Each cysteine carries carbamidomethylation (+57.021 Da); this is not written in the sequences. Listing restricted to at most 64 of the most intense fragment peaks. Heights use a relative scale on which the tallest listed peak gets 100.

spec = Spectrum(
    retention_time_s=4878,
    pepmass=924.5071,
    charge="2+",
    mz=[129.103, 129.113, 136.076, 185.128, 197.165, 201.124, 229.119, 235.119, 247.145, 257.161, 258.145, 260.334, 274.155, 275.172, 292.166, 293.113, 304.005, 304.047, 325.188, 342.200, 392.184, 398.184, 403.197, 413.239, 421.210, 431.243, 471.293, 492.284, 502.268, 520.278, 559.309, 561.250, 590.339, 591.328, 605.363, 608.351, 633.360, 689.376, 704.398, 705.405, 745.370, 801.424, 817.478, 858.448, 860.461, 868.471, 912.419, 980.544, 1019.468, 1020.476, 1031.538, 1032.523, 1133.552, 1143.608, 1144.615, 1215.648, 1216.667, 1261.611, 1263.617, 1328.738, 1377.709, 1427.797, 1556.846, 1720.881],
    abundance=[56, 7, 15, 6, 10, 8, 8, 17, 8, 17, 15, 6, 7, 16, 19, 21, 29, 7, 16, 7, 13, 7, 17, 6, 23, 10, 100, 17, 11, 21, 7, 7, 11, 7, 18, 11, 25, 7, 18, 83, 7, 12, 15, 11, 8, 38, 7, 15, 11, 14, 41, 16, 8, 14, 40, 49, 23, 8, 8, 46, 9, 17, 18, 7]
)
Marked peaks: 275.172: y2; 471.293: y4; 608.351: y5; 705.405: y6; 868.471: y7; 1031.538: y8; 1144.615: y9; 1215.648: y10; 1328.738: y11; 1427.797: y12; 1556.846: y13; 860.461: y14(2+); 292.166: b2; 421.210: b3; 520.278: b4; 633.360: b5; 704.398: b6; 817.478: b7; 980.544: b8; 1143.608: b9; 1377.709: b11; 129.103: y1-H2O; 257.161: y2-H2O; 258.145: y2-NH3; 591.328: y5-NH3; 274.155: b2-H2O; 403.197: b3-H2O; 502.268: b4-H2O; 492.284: a4; 605.363: a5; 185.128: int(LA); 201.124: int(EV-CO); 229.119: int(EV); 235.119: int(PH); 293.113: int(YE); 325.188: int(PVQ); 342.200: int(EVL); 392.184: int(YEV); 398.184: int(YPH); 413.239: int(EVLA); 431.243: int(PHPV); 561.250: int(YYPH); 136.076: immonium Y
Assignment: KYEVLALYYPHPVQK 99%
PTMs: none | Error: +0.8 ppm | Explained intensity: 81% | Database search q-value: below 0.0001 | Neutral mass: 1847.000 Da | Order not shown by the fragments: P12-V13, Q14-K15

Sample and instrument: Sample source (organism): Helicobacter cinaedi CCUG 18818 = ATCC BAA-847. Sample details: strain: ATCC BAA-847. The protease here was trypsin. The peptides were measured on Q Exactive HF.